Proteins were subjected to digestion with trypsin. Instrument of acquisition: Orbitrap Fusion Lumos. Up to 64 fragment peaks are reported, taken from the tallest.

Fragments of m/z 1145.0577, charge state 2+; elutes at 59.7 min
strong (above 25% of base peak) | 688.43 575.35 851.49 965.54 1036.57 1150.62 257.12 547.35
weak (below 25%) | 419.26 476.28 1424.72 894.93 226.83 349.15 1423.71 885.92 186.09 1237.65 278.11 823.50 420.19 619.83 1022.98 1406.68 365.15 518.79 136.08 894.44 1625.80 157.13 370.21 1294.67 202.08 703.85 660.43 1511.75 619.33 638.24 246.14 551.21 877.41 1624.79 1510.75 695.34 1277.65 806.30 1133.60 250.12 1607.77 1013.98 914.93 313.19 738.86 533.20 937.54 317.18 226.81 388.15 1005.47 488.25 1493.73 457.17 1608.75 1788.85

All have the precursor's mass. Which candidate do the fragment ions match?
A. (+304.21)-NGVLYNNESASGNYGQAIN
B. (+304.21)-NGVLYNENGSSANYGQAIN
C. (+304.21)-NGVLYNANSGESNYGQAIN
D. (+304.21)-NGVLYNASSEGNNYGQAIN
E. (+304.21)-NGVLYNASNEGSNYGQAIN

Final answer: C, (+304.21)-NGVLYNANSGESNYGQAIN.

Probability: 99%
Matched peaks:
Imm-Y 136.08
int. NA 186.09
int. NS 202.08
y2 246.14
int. YN-CO 250.12
int. GQA 257.12
int. YN 278.11
int. QAI 313.19
y3 317.18
int. YNA 349.15
int. SNY 365.15
int. GQAI 370.21
int. NSGE 388.15
b1 419.26
int. YGQA 420.19
b2 476.28
a3 547.35
b3 575.35
a4 660.43
b4 688.43
a5 823.50
b5 851.49
a6 937.54
b6 965.54
b7 1036.57
b8-NH3 1133.60
b8 1150.62
b9 1237.65
b10-NH3 1277.65
b10 1294.67
b11-NH3 1406.68
b11 1423.71
b11 13C 1424.72
b12-NH3 1493.73
b12 1510.75
b12 13C 1511.75
b13-NH3 1607.77
b13 1624.79
b13 13C 1625.80